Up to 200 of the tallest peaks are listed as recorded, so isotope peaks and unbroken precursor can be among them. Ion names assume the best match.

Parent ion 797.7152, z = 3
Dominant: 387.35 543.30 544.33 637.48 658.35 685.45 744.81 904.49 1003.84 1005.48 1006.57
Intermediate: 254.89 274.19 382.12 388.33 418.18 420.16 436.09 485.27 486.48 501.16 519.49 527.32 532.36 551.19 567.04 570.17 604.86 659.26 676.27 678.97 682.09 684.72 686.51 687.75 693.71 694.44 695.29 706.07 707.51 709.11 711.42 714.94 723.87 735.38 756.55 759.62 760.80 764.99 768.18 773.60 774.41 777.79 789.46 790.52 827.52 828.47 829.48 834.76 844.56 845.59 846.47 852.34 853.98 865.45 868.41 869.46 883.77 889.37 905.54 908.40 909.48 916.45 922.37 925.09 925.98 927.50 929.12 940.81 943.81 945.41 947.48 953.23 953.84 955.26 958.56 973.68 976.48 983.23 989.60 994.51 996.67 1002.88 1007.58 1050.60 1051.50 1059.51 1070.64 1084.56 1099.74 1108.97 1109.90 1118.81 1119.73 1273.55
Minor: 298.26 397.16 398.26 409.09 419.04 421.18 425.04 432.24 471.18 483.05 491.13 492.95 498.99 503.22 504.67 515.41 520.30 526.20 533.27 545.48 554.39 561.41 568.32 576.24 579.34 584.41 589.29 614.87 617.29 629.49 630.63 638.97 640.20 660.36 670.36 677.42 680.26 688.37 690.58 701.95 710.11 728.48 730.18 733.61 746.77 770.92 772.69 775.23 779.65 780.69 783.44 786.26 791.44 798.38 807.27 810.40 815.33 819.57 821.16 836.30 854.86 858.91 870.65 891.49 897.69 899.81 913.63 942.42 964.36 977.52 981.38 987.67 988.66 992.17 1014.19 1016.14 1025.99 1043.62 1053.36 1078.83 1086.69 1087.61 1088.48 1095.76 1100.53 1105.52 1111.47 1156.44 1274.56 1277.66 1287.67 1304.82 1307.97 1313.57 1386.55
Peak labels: 274.19 is y2 +VR | 387.35 is y3 +L | 543.30 is y5 +GV | 658.35 is y6 +D | 789.46 is y7 +M | 904.49 is y8 +D | 1005.48 is y9 +T | 503.22 is y9++ | 1304.82 is y11 +WL | 853.98 is y14++ +IEC(+57.02) | 927.50 is b8 | 1273.55 is b10 +C(+57.02)W | 637.48 is b10++ | 1386.55 is b11 +L | 693.71 is b11++ | 744.81 is b12++ +T | 925.09 is b15++ +DMD | 1287.67 is y11-NH3 | 1059.51 is b18++ or a9 | 388.33 is y3 M+1 | 659.26 is y6 M+1 | 905.54 is y8 M+1 | 1006.57 is y9 M+1 | 1274.56 is b10 M+1
Best match: MRNPADIEC(+57.02)WLTDMDGVLVR, 99%
Molecular formula: C101H163N29O32S3
Calculated mass: 2390.1181 Da
Precursor mass error: +2.4 ppm
Share of listed intensity explained: 29%
Bonds covered: 11 of 19
Neutral mass: 2390.124 Da

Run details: Sample origin: Cutibacterium granulosum DSM 20700. The protease used was trypsin. Spectra from Orbitrap Fusion Lumos, fragmentation method CID. The fragment scans are low resolution (about ±0.5 m/z).